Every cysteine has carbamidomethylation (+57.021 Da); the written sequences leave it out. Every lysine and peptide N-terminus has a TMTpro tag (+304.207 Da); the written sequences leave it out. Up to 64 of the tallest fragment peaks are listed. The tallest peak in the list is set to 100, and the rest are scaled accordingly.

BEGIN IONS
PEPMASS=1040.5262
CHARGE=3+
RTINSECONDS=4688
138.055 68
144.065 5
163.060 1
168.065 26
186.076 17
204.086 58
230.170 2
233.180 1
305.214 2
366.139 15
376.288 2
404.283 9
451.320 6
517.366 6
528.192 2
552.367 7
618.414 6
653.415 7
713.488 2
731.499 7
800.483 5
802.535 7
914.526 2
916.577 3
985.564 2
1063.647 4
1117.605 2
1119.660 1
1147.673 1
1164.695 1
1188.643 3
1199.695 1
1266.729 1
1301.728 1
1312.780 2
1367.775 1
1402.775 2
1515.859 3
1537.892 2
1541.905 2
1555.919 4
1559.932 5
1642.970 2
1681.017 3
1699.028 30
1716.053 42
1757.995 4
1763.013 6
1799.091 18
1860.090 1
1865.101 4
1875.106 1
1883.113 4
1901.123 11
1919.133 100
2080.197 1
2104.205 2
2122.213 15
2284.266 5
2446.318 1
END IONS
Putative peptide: VLTLANFTTK carrying about 1404 Da of N-glycan of unsettled composition, high
Annotation: y1 +K = 451.320; y2 +T = 552.367; y3 +T = 653.415; y4 +F = 800.483; y5 +N = 914.526; y6 +A = 985.564; y8 +TL = 1199.695; y9 +L = 1312.780; b1 +V = 404.283; b2 +L = 517.366; b3 +T = 618.414; b4 +L = 731.499; b5 +A = 802.535; b6 +N = 916.577; b7 +F = 1063.647; b8 +T = 1164.695; b4-H2O = 713.488; b8-NH3 = 1147.673; a1 = 376.288; ox HexNAc fragment = 138.055; ox HexNAc fragment = 144.065; ox HexNAc-2H2O = 168.065; ox HexNAc-H2O = 186.076; ox HexNAc = 204.086; ox HexHexNAc = 366.139; ox Hex2HexNAc = 528.192; Y0 = 1716.053; Y1 = 1919.133; Y2 = 2122.213; Y3 = 2284.266; Y4 = 2446.318; intact tag = 305.214

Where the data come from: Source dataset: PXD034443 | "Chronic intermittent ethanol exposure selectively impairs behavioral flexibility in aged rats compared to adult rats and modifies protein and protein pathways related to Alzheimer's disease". Sample species: Rattus norvegicus. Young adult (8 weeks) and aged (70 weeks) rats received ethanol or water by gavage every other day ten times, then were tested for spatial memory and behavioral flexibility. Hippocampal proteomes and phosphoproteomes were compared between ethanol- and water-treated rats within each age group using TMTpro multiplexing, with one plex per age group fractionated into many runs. Sample conditions: material: hippocampus; time: young adult (8 weeks old at start); tmt mix: ethanol gavage and water gavage rats; fraction: 19. The peptides come from proteins digested with trypsin. Mass spectrometer used: Q Exactive HF.